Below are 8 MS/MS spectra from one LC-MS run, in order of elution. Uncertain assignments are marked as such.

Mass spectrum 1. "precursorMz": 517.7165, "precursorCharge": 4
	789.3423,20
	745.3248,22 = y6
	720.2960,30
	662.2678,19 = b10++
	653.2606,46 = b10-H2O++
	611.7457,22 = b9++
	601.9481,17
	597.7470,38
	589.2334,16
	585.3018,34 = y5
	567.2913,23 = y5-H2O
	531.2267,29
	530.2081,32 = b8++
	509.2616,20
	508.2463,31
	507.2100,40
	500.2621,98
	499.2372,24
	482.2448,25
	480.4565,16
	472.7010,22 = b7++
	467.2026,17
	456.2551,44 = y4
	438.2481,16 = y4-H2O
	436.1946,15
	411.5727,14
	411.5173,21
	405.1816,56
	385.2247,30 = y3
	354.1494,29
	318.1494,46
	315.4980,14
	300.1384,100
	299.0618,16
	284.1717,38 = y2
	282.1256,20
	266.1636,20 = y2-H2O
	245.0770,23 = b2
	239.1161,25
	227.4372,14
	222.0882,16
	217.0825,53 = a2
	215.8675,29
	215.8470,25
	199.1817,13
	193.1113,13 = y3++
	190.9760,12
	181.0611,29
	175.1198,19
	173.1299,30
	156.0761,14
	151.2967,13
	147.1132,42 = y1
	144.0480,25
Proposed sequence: DEYERHNS[Formyl]YTC[Carbamidomethyl]EATHK
Confidence: 60%
Alternative assignments: [Formyl]-DEYERHNSYTC[Carbamidomethyl]EATHK (15%); DEYERHNSYT[Formyl]C[Carbamidomethyl]EATHK (10%)
The fragments leave the site open.

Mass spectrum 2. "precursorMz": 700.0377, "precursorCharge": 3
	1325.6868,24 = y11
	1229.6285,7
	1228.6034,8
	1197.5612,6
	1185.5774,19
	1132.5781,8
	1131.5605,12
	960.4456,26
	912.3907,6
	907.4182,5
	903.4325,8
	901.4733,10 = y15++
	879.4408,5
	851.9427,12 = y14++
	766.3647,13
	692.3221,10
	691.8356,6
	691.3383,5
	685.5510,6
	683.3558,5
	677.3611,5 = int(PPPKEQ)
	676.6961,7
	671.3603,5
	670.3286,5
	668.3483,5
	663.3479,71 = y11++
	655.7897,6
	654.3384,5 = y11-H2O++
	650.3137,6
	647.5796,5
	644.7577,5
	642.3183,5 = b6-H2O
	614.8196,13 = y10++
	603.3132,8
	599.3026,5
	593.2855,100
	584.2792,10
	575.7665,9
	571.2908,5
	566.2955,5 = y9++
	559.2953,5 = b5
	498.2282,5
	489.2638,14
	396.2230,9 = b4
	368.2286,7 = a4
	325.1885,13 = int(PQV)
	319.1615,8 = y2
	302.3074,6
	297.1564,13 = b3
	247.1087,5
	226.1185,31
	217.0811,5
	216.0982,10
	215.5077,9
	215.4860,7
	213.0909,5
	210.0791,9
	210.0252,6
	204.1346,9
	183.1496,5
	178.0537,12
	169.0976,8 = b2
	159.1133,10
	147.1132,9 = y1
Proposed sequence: APQVYTIPPPKEQMAKD[Carbamidomethyl]K
Confidence: 60%
Alternative assignments: APQVYTIPPPKEQMAKDK[Carbamidomethyl] (5%)
The fragments leave the site open.

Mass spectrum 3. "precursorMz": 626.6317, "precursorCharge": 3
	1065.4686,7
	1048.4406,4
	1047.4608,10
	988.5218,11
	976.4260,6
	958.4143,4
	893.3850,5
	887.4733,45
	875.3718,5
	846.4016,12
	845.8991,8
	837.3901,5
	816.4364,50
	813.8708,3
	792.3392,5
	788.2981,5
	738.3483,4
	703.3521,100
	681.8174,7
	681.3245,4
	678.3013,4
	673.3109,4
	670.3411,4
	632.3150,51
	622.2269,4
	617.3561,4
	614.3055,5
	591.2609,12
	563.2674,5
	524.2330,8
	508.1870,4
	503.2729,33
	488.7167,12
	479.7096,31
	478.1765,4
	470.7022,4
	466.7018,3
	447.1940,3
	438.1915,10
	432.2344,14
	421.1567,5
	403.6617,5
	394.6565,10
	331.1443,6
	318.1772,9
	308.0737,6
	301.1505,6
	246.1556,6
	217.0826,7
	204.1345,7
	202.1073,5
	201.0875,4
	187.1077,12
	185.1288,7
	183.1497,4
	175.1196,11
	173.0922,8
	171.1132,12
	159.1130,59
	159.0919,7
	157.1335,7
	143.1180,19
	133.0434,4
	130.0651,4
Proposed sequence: not identified

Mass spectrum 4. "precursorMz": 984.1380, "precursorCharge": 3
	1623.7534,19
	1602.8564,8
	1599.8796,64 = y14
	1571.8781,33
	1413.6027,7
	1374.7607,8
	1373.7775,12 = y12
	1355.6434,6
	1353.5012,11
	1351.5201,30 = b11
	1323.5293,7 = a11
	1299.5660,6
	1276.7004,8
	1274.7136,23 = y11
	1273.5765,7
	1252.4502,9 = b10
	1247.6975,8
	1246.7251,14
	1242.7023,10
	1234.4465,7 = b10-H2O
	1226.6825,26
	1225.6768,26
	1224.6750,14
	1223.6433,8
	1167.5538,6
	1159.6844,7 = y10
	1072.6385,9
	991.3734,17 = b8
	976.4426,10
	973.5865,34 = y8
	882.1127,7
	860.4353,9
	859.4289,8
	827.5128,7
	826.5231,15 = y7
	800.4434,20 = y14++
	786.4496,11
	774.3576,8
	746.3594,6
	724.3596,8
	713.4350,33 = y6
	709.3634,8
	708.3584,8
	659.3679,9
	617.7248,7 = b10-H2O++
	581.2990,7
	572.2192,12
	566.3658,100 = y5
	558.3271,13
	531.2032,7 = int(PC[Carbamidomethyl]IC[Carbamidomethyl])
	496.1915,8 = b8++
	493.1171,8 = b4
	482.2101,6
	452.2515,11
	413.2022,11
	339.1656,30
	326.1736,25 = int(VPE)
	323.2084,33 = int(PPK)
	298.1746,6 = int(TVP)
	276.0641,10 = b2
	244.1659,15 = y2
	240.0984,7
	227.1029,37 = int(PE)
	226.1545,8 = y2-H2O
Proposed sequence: DC[Carbamidomethyl]GC[Carbamidomethyl]KPC[Carbamidomethyl]IC[Carbamidomethyl]TVPEVS[Formyl]SVFIFPPKPK
Confidence: 85%
Share of listed intensity explained: 56%
Bonds covered: 13 of 24
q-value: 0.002

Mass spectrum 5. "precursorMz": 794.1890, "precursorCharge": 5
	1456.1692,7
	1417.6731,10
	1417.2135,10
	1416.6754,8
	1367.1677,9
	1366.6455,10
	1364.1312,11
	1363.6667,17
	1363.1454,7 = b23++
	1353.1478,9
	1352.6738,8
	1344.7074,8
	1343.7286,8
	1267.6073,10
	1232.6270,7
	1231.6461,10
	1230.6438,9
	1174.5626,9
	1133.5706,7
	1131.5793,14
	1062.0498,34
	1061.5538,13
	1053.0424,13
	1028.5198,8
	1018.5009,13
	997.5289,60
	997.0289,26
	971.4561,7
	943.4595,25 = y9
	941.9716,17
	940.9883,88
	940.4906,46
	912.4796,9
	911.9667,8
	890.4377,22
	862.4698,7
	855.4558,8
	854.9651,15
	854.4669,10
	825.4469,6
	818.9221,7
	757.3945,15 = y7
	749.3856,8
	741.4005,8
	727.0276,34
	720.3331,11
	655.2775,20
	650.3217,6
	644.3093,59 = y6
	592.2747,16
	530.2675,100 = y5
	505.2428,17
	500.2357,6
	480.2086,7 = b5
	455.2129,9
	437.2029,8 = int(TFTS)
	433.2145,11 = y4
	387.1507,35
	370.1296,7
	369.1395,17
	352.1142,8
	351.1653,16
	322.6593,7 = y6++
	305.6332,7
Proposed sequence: ASGYTFTSYWMHWVKQRPGQGLE[Methyl]WIGEINPSNGR
Confidence: 15%
Alternative assignments: ASGYTFTSYWMHWVKQR[Methyl]PGQGLEWIGEINPSNGR (15%); ASGYTFTSYWMHWVK[Methyl]QRPGQGLEWIGEINPSNGR (10%)
The fragments leave the site open.

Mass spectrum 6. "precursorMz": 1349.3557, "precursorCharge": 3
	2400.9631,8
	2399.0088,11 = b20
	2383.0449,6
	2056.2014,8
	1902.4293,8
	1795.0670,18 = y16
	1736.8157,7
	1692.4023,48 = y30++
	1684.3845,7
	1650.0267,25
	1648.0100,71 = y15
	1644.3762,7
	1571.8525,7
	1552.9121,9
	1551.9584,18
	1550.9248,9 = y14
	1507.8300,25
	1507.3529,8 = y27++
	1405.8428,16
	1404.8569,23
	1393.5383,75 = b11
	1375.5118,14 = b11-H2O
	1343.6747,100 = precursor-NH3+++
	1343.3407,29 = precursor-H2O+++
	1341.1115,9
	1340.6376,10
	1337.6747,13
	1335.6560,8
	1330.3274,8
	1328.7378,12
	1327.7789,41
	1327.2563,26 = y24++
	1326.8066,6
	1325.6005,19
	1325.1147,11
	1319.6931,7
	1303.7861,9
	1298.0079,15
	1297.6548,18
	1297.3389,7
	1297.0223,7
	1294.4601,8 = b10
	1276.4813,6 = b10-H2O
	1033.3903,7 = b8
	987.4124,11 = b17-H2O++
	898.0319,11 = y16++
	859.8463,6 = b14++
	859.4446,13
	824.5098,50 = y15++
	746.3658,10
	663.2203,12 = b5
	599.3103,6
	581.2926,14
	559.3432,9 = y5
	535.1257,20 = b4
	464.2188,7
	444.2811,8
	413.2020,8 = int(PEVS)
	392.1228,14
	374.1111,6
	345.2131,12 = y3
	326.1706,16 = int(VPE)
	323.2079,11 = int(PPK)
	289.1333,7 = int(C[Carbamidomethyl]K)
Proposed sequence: [Acetyl]-DC[Carbamidomethyl]GC[Carbamidomethyl]KPC[Carbamidomethyl]IC[Carbamidomethyl]TVPEVSSVFIFPPKPKDVLTITLTPK
Confidence: 25%

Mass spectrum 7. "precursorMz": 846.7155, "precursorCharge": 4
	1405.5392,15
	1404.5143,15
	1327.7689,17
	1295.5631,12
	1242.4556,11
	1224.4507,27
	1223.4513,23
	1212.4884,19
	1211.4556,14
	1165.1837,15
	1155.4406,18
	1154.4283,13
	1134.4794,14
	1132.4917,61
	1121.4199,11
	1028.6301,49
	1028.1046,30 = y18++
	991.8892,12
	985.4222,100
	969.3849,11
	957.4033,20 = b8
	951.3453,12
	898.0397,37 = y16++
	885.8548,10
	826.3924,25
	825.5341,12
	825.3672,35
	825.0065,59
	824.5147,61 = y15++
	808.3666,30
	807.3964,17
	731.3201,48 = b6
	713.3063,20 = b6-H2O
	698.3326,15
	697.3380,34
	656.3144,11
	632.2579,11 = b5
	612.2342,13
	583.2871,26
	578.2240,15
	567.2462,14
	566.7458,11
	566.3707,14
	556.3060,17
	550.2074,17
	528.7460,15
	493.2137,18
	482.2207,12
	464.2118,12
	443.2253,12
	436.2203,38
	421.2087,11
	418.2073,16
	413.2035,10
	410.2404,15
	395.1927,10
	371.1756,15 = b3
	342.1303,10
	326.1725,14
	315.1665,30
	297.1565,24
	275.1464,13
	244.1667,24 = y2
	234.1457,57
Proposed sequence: PC[Carbamidomethyl]IC[Carbamidomethyl]TVPEVSSVFIFPPKPKDVLTITLTPK
Confidence: 90%
Share of listed intensity explained: 19%
Bonds covered: 8 of 29
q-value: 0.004

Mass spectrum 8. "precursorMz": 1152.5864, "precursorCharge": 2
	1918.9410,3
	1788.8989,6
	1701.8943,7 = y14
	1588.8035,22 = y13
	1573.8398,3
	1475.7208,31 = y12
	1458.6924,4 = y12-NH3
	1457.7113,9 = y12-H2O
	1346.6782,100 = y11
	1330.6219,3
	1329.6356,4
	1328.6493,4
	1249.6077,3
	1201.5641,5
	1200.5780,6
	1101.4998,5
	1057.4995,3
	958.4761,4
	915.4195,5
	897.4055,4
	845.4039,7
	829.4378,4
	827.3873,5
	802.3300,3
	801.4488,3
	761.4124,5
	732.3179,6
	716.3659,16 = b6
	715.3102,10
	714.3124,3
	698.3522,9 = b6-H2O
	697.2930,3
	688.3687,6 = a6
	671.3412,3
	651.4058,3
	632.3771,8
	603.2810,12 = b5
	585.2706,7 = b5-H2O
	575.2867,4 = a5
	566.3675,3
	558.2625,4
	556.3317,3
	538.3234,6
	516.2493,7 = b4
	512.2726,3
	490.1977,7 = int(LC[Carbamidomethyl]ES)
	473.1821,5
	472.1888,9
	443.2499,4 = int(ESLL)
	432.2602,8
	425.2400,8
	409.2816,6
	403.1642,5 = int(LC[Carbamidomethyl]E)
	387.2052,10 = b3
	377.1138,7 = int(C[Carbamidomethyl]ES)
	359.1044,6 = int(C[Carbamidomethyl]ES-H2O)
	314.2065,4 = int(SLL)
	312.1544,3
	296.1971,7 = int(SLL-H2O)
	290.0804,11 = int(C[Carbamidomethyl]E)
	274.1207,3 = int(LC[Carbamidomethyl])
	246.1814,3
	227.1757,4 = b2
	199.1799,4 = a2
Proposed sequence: LLC[Carbamidomethyl]ESLLEP[Oxidation]GC[Carbamidomethyl]QLESLWIK
Confidence: 20%
Alternative assignments: LLC[Carbamidomethyl]ESLLEPGC[Carbamidomethyl]QLESLW[Oxidation]IK (15%)
The fragments leave the site open.

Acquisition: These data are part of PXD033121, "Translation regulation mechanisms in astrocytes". Sample: Mus musculus. Digestion of the proteins employed trypsin. The peptide ions were fragmented by HCD; the mass spectrometer was Q Exactive HF.